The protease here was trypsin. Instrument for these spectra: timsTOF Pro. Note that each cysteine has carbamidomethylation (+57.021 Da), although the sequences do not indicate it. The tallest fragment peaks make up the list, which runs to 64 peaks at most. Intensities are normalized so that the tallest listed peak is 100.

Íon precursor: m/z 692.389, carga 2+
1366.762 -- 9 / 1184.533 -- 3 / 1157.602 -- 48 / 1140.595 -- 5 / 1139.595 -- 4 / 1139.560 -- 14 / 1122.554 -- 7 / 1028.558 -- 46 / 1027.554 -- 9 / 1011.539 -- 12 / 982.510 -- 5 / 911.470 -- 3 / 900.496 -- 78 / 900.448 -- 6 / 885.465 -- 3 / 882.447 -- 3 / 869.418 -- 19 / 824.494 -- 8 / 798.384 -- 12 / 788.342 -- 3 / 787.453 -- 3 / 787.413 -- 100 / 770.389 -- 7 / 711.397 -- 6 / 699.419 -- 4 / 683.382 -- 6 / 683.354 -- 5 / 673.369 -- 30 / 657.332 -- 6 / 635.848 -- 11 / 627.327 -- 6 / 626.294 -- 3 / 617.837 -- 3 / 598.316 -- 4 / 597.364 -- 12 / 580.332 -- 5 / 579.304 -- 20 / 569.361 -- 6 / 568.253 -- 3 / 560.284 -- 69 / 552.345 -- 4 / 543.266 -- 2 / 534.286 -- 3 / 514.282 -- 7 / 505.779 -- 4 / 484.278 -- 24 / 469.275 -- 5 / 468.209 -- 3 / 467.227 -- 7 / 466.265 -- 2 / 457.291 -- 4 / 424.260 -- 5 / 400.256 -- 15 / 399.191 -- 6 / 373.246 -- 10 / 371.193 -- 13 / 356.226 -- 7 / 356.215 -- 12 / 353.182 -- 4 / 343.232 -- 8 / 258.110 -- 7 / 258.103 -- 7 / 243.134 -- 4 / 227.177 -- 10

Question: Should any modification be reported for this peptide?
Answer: None.

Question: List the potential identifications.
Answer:
* LLEQINICGPVK	secure, 99%

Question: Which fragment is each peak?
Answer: y3 (343.232) | y4 (400.256) | y5 (560.284) | y6 (673.369) | y7 (787.413) | y8 (900.496) | y9 (1028.558) | y10 (1157.602) | y10 2+ (579.304) | y11 2+ (635.848) | b2 (227.177) | b3 (356.215) | b4 (484.278) | b5 (597.364) | b6 (711.397) | b7 (824.494) | y5-NH3 (543.266) | y7-NH3 (770.389) | y9-NH3 (1011.539) | y10-H2O (1139.595) | y11-NH3 2+ (627.327) | b4-H2O (466.265) | b5-NH3 (580.332) | p-H2O 2+ (683.382) | internal LE (243.134) | internal EQ (258.110) | internal LEQ-H2O (353.182) | internal LEQ (371.193) | internal QINI (469.275) | y10-H2O isotope (1140.595)

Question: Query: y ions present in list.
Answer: y3, y4, y5, y6, y7, y8, y9, y10 and y11.